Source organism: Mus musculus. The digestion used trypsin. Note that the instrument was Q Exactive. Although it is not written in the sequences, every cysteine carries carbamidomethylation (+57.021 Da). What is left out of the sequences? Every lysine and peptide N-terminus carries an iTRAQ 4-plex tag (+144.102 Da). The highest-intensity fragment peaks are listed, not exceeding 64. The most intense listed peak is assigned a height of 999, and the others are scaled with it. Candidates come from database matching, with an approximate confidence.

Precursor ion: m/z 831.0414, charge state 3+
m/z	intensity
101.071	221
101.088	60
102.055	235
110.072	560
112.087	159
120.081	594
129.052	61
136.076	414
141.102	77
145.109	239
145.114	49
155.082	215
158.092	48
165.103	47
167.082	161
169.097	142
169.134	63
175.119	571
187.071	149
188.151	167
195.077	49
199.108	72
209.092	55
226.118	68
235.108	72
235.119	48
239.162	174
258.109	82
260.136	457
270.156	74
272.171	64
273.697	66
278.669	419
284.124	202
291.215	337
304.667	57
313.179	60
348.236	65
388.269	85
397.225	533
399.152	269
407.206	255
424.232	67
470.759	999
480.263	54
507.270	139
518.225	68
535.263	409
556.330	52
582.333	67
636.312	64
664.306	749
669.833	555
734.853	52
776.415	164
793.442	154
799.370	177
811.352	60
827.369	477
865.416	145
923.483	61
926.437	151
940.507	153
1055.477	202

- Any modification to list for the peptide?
  Yes, it carries phosphorylation on S15.

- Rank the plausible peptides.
  DFQEYVEPGEDFPAS[Phospho]PQRR [99%]

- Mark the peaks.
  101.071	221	imm. Q
101.088	60	unassigned
102.055	235	imm. E
110.072	560	unassigned
112.087	159	imm. R-NH3
120.081	594	imm. F
129.052	61	unassigned
136.076	414	imm. Y
141.102	77	int. PA-CO
145.109	239	cleaved tag
145.114	49	unassigned
155.082	215	int. PG
158.092	48	y1-NH3
165.103	47	unassigned
167.082	161	unassigned
169.097	142	int. PA
169.134	63	unassigned
175.119	571	y1
187.071	149	int. GE
188.151	167	unassigned
195.077	49	unassigned
199.108	72	unassigned
209.092	55	unassigned
226.118	68	int. PQ
235.108	72	unassigned
235.119	48	unassigned
239.162	174	unassigned
258.109	82	int. QE
260.136	457	b1
270.156	74	y4-NH3(2+)
272.171	64	unassigned
273.697	66	unassigned
278.669	419	y4(2+)
284.124	202	int. EPG
291.215	337	unassigned
304.667	57	unassigned
313.179	60	y5-H3PO4(2+)
348.236	65	unassigned
388.269	85	unassigned
397.225	533	y7-H3PO4(2+)
399.152	269	int. PGED
407.206	255	b2
424.232	67	unassigned
470.759	999	y8-H3PO4(2+)
480.263	54	unassigned
507.270	139	a3
518.225	68	unassigned
535.263	409	b3
556.330	52	y4
582.333	67	unassigned
636.312	64	a4
664.306	749	b4
669.833	555	y12-H3PO4(2+)
734.853	52	unassigned
776.415	164	unassigned
793.442	154	y7-H3PO4
799.370	177	a5
811.352	60	unassigned
827.369	477	b5
865.416	145	y15-H3PO4(2+)
923.483	61	unassigned
926.437	151	b6
940.507	153	y8-H3PO4
1055.477	202	b7

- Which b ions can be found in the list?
  b1, b2, b3, b4, b5, b6 and b7.